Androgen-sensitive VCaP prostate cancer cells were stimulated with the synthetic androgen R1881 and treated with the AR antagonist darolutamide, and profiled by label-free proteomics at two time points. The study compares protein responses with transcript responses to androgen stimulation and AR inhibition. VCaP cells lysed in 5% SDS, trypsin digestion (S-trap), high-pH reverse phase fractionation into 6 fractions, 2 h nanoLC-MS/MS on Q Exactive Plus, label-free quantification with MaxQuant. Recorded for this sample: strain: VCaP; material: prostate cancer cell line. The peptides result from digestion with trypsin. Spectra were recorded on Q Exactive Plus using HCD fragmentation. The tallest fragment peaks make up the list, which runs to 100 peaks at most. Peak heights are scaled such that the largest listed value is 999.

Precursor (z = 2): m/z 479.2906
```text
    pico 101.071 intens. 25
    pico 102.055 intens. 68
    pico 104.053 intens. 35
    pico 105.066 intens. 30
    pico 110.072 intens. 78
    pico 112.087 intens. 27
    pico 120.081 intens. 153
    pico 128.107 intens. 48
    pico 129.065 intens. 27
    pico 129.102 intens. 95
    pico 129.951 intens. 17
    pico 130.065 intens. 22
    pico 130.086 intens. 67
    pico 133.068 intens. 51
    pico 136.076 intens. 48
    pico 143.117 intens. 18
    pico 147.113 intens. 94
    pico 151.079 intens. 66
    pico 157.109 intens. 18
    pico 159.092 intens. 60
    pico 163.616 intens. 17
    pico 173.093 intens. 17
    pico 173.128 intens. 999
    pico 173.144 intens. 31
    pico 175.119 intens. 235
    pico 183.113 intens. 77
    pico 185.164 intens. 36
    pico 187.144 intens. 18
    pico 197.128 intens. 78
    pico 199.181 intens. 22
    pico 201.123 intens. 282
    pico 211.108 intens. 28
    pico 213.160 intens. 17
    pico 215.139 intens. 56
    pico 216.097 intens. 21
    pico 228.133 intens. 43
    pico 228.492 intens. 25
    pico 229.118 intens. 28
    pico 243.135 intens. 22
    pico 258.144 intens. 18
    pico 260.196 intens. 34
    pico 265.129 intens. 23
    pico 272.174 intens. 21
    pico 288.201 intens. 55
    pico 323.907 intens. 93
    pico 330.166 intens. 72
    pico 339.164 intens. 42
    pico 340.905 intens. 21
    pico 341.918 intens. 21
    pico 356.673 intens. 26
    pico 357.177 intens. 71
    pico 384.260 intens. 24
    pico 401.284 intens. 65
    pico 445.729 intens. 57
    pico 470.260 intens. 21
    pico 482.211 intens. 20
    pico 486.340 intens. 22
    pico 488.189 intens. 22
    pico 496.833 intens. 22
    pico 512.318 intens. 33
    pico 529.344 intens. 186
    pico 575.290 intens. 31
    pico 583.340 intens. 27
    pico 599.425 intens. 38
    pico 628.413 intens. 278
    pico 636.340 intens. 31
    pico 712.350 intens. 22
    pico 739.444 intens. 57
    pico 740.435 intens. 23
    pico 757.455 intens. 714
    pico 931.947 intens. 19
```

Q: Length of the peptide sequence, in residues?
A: A total of 8 residues.

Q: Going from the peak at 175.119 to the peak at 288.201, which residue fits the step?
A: The two peaks differ by 113.082; this matches leucine or isoleucine (L/I), residue mass 113.084.

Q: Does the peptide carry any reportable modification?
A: None to report.

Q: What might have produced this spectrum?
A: SIEVQLLR
Match probability: 99%

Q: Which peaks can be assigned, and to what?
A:
y1 175.119
y2 288.201
y3 401.284
y4 529.344
y5 628.413
y6 757.455
b2 201.123
b3 330.166
y1-H2O 157.109
y3-NH3 384.260
y4-NH3 512.318
y6-H2O 739.444
y6-NH3 740.435
b2-H2O 183.113
a2 173.128
int(EV-H2O) 211.108
int(IE-CO) 215.139
int(VQ) 228.133
int(EV) 229.118
int(IE) 243.135
int(EVQ-H2O) 339.164
int(EVQ) 357.177
int(IEVQ) 470.260
immonium Q 101.071
immonium E 102.055
immonium R-NH3 112.087

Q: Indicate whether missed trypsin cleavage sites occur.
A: Count: 0.

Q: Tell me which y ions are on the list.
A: y1, y2, y3, y4, y5 and y6.